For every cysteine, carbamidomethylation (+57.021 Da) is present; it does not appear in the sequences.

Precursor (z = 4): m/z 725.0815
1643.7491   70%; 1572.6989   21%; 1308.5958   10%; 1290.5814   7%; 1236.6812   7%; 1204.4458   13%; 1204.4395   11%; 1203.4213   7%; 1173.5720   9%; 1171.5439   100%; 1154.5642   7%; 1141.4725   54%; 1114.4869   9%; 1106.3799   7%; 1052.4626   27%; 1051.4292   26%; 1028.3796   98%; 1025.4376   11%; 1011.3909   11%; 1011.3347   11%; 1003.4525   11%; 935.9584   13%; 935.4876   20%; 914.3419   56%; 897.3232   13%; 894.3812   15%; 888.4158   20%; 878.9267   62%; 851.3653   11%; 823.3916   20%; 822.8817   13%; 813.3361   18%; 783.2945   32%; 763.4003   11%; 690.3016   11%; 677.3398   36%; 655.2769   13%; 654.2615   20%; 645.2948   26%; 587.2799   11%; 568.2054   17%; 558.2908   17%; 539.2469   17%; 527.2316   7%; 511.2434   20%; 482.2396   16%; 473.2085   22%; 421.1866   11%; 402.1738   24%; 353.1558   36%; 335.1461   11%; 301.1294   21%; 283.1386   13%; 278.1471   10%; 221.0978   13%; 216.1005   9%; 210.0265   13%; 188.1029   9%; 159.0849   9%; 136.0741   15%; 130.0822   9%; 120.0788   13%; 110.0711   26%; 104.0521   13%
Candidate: SQHWDEMNILATYHPADKDYGFMK
Est. probability: 0.99
Mods: none
Chemical formula: C130H185N33O39S2
Mass error: +0.7 ppm
Observed mass: 2896.297 Da
Residues whose order the peaks leave open: S1-Q2, T12-Y13, P15-A16, K18-D19, G21-K24
Fragment ions: 104.0521 (M immonium); 110.0711 (H immonium); 120.0788 (F immonium); 136.0741 (Y immonium); 188.1029 (a2); 216.1005 (b2); 301.1294 (int. YH); 335.1461 (b3-H2O); 353.1558 (b3); 402.1738 (int. TYH); 482.2396 (y4); 511.2434 (a4); 539.2469 (b4); 645.2948 (y5); 654.2615 (b5); 783.2945 (b6); 878.9267 (y15²⁺); 888.4158 (y7); 897.3232 (b7-NH3); 914.3419 (b7); 1003.4525 (y8); 1028.3796 (b8); 1141.4725 (b9); 1171.5439 (y10); 1290.5814 (y11-H2O); 1308.5958 (y11); 1572.6989 (y13); 1643.7491 (y14)

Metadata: Sampled organism(s): Sus scrofa domesticus. Sample conditions: material: spermatozoa. The proteins were cleaved with trypsin. Mass spectrometer used: TripleTOF 5600.